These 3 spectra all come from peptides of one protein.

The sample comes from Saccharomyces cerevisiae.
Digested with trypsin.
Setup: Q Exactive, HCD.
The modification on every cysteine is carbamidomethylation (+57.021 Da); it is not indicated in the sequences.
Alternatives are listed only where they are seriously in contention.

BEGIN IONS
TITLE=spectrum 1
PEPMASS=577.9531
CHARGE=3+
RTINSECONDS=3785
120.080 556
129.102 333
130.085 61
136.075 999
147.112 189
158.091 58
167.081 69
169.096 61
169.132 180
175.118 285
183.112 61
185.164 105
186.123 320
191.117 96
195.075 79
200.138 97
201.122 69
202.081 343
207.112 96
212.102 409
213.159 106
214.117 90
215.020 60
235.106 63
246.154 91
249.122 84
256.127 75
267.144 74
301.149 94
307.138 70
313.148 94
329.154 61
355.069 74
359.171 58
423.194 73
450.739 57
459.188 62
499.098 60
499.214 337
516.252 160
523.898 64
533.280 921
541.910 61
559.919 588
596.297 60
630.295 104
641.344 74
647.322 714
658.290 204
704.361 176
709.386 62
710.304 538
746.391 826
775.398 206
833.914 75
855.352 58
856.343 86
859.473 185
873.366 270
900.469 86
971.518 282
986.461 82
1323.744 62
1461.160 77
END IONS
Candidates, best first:
#1 PNPNTADYLVNPNFR 0.99
Ions assigned:
120.08 F immonium
136.08 Y immonium
158.09 y1-NH3
175.12 y1
185.16 internal LV-CO
186.12 internal VN-CO
195.08 b2-NH3
212.10 b2
213.16 internal LV
214.12 internal VN
267.14 y4^2+
313.15 internal PNT
359.17 internal PNF
423.19 b4
499.21 internal PNTAD
516.25 y4-NH3
533.28 y4
630.30 y5-NH3
647.32 y5
710.30 b7
746.39 y6
855.35 b8-H2O
856.34 b8-NH3
859.47 y7
873.37 b8

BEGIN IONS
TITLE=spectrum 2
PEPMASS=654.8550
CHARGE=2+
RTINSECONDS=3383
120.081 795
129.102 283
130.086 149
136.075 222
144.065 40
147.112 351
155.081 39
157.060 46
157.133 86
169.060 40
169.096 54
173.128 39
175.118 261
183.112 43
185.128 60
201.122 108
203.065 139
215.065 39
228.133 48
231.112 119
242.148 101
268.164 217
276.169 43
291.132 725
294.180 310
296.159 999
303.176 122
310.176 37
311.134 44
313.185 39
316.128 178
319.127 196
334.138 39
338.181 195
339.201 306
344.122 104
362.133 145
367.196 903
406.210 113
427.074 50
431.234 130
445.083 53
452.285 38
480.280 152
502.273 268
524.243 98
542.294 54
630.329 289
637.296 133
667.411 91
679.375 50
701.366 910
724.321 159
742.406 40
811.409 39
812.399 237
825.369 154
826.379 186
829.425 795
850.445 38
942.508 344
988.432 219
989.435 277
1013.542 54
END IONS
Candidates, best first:
#1 [Gln->pyro-Glu]-QALALQAQAQQR 0.99
Ions assigned:
155.08 a2
157.13 internal AL-CO
175.12 y1
185.13 internal AL
242.15 internal LQ
268.16 a3
296.16 b3
303.18 y2
313.19 internal ALQ
339.20 a4
367.20 b4
431.23 y3
452.29 a5
480.28 b5
502.27 y4
630.33 y5
679.38 b7
701.37 y6
812.40 y7-NH3
829.43 y7
942.51 y8
1013.54 y9

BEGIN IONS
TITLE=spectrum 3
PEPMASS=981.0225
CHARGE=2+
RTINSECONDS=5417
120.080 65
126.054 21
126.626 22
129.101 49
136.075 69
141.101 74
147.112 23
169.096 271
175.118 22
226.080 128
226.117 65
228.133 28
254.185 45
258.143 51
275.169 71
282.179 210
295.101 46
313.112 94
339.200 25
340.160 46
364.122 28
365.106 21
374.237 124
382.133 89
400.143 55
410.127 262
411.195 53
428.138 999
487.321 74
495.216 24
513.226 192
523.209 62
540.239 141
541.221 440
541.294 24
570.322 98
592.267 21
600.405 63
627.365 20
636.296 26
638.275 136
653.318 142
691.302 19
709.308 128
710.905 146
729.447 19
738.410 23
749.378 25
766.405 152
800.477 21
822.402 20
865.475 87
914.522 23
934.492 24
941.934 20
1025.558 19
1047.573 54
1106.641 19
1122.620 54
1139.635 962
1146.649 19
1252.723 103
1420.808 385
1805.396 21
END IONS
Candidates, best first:
#1 [Gln->pyro-Glu]-QNSDLPALPQNAELIVQK 0.99
Ions assigned:
129.10 y1-H2O
141.10 internal PA-CO
147.11 y1
169.10 internal PA
226.08 b2
226.12 internal PQ
228.13 internal VQ
258.14 y2-NH3
275.17 y2
282.18 internal LPA
295.10 b3-H2O
313.11 b3
339.20 internal LPQ
340.16 internal PQN
374.24 y3
400.14 a4
410.13 b4-H2O
411.20 internal PQNA
428.14 b4
487.32 y4
513.23 a5
523.21 b5-H2O
540.24 internal PQNAE
541.22 b5
570.32 y10^2+
600.41 y5
638.28 b6
653.32 internal PQNAEL
691.30 b7-H2O
709.31 b7
710.91 y13^2+
729.45 y6
800.48 y7
822.40 b8
914.52 y8
1025.56 y9-NH3
1122.62 y10-NH3
1139.64 y10
1252.72 y11
1420.81 y13

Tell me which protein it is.
Serine/threonine-protein kinase KIN2 (KIN2, P13186).

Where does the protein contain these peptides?
PNPNTADYLVNPNFR (2-16), QALALQAQAQQR (520-531), QNSDLPALPQNAELIVQK (746-763).

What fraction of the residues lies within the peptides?
45 of 1147 residues; coverage 4%.